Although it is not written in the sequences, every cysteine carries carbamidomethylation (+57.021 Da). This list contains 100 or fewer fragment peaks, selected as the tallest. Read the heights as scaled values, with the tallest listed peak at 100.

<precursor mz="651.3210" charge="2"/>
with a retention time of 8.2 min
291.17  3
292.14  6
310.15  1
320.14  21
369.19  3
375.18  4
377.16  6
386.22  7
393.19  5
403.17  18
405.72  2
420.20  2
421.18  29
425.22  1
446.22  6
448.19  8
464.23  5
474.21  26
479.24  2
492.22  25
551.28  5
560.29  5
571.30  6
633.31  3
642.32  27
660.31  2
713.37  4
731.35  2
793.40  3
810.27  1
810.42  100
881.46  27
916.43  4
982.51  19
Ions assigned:
292.14  a3
310.15  internal AHT
320.14  b3
369.19  y3-17
386.22  y3
393.19  a4
403.17  b4-18
405.72  y8(2+)
421.18  b4
425.22  internal PAAGQ
464.23  a5
474.21  b5-18
492.22  b5
551.28  y11-18(2+)
560.29  y11(2+)
571.30  y5
660.31  b7
713.37  y7
731.35  b8
793.40  y8-17
810.42  y8
881.46  y9
916.43  b10
982.51  y10
Best match: (-17.03)-QAHTAPAAGQPNR (secure)
Formula: C54H84N20O18 | Precursor error: +0.2 ppm | Matched intensity: 84% | Backbone bonds with an ion: 8 of 12 | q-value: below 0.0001 | Protein match: Uncharacterized protein (MXAN_4293, Q1D4F5) | Protein's organism: Myxococcus xanthus | Precursor neutral mass: 1300.627 Da

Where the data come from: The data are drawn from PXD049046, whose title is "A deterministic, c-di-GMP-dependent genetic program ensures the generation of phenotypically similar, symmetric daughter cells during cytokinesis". Sample organism: Myxococcus xanthus. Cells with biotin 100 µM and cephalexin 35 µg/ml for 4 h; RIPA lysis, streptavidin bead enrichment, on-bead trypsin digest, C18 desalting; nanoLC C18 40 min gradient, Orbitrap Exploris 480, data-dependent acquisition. The sample: material: cells; treatment: biotin 100 µM and cephalexin 35 µg/ml; time: 4 h; medium: 1% CTT liquid medium; extract: streptavidin enrichment of biotinylated proteins, on-bead tryptic digest. The digesting enzyme was trypsin. Setup: Orbitrap Exploris 480, HCD.